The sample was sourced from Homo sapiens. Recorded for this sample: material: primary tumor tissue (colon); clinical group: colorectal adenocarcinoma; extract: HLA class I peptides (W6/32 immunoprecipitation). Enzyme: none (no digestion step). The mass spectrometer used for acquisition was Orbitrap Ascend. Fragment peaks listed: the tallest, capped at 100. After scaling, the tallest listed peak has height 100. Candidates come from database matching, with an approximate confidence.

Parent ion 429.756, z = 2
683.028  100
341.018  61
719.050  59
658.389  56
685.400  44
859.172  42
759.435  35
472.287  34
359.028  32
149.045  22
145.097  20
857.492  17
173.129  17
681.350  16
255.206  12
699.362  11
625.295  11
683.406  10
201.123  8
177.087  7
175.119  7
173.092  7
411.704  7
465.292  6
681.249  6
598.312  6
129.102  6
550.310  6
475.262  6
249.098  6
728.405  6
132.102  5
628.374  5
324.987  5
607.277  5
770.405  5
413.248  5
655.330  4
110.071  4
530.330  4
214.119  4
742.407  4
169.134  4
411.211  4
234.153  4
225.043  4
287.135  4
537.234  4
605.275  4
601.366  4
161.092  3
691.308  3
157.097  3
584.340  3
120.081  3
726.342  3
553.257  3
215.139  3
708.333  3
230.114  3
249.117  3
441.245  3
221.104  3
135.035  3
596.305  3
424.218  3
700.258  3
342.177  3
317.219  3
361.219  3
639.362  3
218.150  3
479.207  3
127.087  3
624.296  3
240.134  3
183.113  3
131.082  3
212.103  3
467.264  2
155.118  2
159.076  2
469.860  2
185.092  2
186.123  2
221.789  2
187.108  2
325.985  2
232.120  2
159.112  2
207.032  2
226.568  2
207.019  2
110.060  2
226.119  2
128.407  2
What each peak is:
m/z 218.150: y2 +AK
m/z 317.219: y3 +V
m/z 530.330: y5 +VN
m/z 601.366: y6 +A
m/z 658.389: y7 +G
m/z 759.435: y8 +T
m/z 201.123: b2 +VT
m/z 129.102: y1-H2O
m/z 413.248: y4-H2O
m/z 584.340: y6-NH3
m/z 742.407: y8-NH3
m/z 183.113: b2-H2O
m/z 240.134: b3-H2O
m/z 173.129: a2
ID: VTGAVNVAK
Estimated probability: 99%
Elemental formula: C37H67N11O12
Theoretical neutral mass: 857.4971 Da
Matched intensity: 17%
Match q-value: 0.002
Source protein: Perilipin-4 (PLIN4, Q96Q06)
Organism: Homo sapiens
Measured neutral mass: 857.497 Da
Order taken from the database: V5-N6, A8-K9